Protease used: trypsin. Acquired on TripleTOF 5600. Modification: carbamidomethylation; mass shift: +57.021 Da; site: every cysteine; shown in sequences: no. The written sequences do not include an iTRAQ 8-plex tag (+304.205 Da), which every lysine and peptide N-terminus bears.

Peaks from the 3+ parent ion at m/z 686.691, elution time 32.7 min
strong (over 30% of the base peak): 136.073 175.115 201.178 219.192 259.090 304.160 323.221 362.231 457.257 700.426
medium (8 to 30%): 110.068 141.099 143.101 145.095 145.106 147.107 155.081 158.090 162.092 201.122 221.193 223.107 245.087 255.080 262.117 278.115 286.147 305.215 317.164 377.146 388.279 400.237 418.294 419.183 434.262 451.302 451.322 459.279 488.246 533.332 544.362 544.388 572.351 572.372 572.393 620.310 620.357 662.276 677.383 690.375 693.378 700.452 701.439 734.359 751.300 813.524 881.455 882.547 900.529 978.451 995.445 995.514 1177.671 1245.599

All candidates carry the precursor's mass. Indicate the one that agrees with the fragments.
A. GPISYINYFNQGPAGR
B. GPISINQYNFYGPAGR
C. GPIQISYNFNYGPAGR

Answer: C
b and y ions matched in the spectrum: 5 for A, 7 for B and 11 for C.

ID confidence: near certain
Ions assigned:
136.073  immonium Y
158.090  y1-NH3
286.147  y3-NH3
305.215  whole tag
362.231  b1
400.237  y4
457.257  y5
459.279  b2
572.372  b3
620.310  y6
700.426  b4
734.359  y7
813.524  b5
882.547  b6-H2O
900.529  b6
978.451  y9-NH3
1177.671  b8